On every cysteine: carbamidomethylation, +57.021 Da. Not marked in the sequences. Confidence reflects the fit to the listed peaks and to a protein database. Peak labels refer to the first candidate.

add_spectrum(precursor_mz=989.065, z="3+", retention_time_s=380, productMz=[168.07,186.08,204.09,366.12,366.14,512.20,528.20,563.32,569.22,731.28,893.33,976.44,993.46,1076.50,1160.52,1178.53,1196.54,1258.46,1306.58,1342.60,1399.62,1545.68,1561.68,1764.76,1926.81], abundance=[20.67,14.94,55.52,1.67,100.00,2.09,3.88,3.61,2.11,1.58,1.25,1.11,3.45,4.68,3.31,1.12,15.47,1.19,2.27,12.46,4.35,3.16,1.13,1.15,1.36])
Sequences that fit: no peptide assigned
Observed mass: 2964.173 Da

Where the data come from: The origin of the sample is Homo sapiens. Digestion of the proteins employed trypsin. Instrument: Orbitrap Fusion Lumos, HCD.